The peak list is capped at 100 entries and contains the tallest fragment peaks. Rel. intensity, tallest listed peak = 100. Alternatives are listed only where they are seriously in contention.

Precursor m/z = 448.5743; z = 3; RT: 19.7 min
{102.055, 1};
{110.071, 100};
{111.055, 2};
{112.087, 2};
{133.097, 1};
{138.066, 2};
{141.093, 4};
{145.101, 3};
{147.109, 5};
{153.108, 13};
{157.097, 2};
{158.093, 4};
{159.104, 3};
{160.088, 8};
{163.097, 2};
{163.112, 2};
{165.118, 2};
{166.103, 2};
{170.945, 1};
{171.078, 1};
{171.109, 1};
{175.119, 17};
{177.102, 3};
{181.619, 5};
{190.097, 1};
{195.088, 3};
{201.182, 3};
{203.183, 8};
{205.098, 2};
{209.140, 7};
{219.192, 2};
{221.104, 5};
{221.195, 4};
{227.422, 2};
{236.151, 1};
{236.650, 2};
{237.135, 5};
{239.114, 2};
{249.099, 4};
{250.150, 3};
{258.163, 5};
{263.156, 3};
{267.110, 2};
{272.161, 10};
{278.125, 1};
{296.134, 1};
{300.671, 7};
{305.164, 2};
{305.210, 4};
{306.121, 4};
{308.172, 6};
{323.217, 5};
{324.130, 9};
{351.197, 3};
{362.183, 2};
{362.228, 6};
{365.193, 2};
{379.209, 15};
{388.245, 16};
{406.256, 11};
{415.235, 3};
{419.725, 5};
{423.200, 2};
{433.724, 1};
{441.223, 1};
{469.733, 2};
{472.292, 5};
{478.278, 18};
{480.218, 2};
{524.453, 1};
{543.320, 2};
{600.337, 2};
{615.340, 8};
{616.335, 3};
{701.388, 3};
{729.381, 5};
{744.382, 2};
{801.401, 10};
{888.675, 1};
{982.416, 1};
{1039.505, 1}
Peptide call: (+304.21)-THGEHVGFR
Reliability: 99%
Share of listed intensity explained: 66%
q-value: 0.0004
Stretches of unproven order: G7-F8
Peaks accounted for: 110.071 is Imm-H, 478.278 is y4, 175.119 is y1, 379.209 is y3, 406.256 is b1, 801.401 is y7, 272.161 is b2 2+, 324.130 is internal HGE, 615.340 is y5, 300.671 is b3 2+, 209.140 is internal HV-CO, 308.172 is y5 2+, 729.381 is b4, 237.135 is internal HV, 158.093 is y1-NH3, 306.121 is internal HGE-H2O, 305.210 is intact tag, 249.099 is internal EH-H2O, 263.156 is b2-H2O 2+, 195.088 is internal HG, 177.102 is internal GF-CO, 701.388 is a4, 744.382 is y6, 305.164 is y2-NH3, 600.337 is b3, 267.110 is internal EH, 469.733 is y8 2+, 362.183 is y3-NH3, 423.200 is internal GEHV, 205.098 is internal GF, 365.193 is b4 2+, 157.097 is internal VG, 112.087 is Imm-R-NH3, 239.114 is internal EH-CO, 543.320 is b2, 102.055 is Imm-E, 433.724 is b5 2+, 441.223 is internal HVGF

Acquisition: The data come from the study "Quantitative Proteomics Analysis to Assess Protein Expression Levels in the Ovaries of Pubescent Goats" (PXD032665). Taxonomy: Capra hircus. Experimental condition: strain: Anhui white goat; material: ovary; itraq mix: prepubertal and pubertal ovaries. The proteins were cleaved with trypsin. MS used: Q Exactive HF.